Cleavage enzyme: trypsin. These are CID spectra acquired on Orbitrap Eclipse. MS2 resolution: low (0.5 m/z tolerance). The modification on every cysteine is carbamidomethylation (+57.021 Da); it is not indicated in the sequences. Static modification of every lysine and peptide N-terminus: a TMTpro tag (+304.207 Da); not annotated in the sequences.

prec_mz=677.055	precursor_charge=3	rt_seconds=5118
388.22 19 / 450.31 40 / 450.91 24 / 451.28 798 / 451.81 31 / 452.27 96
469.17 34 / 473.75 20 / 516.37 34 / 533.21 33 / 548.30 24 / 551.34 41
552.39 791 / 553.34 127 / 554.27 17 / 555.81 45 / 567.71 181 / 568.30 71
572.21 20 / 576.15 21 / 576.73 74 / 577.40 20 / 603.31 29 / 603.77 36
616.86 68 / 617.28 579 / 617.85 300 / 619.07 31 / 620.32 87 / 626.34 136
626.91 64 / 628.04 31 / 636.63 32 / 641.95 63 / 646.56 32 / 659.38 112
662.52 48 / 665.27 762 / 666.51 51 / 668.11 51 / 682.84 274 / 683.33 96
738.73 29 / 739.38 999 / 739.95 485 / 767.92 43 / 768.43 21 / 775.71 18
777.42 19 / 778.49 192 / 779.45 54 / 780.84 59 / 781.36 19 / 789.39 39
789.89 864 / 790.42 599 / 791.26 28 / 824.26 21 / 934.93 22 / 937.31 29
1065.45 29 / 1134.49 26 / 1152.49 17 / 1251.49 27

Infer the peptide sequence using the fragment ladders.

For precursor m/z 677.055 and charge 3+: neutral mass 2028.143 Da.

With water plus a proton (19.018) as the starting point, the y ladder from the C-terminus reads:
y1 451.28: +432.26 = K(+304.21)
y2 552.39: +101.11 = T
y3 665.27: +112.88 = L/I
y4 778.49: +113.22 = L/I
MH+ exceeds the last y ion by 1250.66, corresponding to residues left unassigned

Start at 1.007 (a proton) and follow the b series from the N-terminus:
b2 551.34: +550.33 = maybe D + M, or F + V, or M(+15.99) + V, after taking off the terminal +304.21; order not shown
b(n) 824.26: +272.92 = maybe C(+57.02) + L/I, or S + W; order not shown
b(n) 937.31: +113.05 = L/I
b(n) 1065.45: +128.14 = Q
b(n) 1152.49: +87.04 = S
b(n) 1251.49: +99.00 = V

Reading, N- to C-terminus: (550.33 Da)(272.92 Da)LQSVLLTK (unresolved stretches are given as masses). Leu and Ile weigh the same, so both are written L.

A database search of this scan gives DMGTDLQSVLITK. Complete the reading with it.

- (tmtpro)-DM: calculated 550.275, observed 550.33
- GTD: calculated 273.096, observed 272.92
Peptide mass: 2028.142 Da (calculated).

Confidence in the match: 99%
Peak annotations: 739.38 (b11 2+), 789.89 (b12 2+), 451.28 (y1), 552.39 (y2), 665.27 (y3), 617.28 (b9-H2O 2+), 739.95 (y11 2+), 682.84 (b10 2+), 778.49 (y4), 567.71 (b8-H2O 2+), 626.34 (b9 2+), 553.34 (y2 13C), 576.73 (b8 2+), 779.45 (y4 13C), 551.34 (b2), 469.17 (b6 2+), 1065.45 (b7), 937.31 (b6), 603.31 (y8 2+), 1251.49 (b9), 1134.49 (b8-H2O), 824.26 (b5), 1152.49 (b8)